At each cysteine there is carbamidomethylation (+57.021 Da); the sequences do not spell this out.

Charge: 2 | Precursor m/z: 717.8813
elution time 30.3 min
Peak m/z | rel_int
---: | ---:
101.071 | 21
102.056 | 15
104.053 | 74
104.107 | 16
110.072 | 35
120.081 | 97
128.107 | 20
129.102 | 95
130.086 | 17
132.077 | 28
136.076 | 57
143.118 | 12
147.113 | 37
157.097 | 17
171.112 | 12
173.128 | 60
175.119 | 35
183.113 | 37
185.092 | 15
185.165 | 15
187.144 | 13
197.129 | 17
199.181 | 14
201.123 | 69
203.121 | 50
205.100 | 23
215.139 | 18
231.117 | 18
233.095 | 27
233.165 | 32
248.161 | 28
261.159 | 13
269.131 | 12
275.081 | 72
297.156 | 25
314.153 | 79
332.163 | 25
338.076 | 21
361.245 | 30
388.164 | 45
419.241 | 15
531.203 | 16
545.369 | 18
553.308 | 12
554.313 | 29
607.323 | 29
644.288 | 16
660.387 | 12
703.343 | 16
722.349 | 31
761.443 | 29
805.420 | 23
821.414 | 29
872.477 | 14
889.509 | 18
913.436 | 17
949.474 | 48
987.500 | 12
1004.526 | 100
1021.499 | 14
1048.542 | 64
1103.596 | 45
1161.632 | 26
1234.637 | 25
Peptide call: VTMVDQTDAILTK - 99%
PTMs: none
Monoisotopic mass: 1433.7436 Da
Precursor error: +3.1 ppm
Share of listed intensity explained: 41%
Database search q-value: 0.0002
Protein: Hydroxyacyl-coenzyme A dehydrogenase, mitochondrial (pdam_00009464, A0A3M6TGA8)
Precursor neutral mass: 1433.748 Da
Order taken from the database: V1-T2, D5-Q6, A9-I10
Fragment matches:
147.113,y1
248.161,y2
361.245,y3
545.369,y5
660.387,y6
761.443,y7
1004.526,y9
1103.596,y10
1234.637,y11
201.123,b2
332.163,b3
129.102,y1-18
130.086,y1-17
872.477,y8-17
987.500,y9-17
183.113,b2-18
314.153,b3-18
173.128,a2
101.071,immonium Q
104.053,immonium M

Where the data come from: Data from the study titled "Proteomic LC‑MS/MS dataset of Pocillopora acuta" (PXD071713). In terms of species, the sample is from Pocillopora acuta. Conditions of this sample: material: whole larvae (pool of 10); time: planula larva. The digesting enzyme was trypsin. Acquisition: HCD on Q Exactive HF.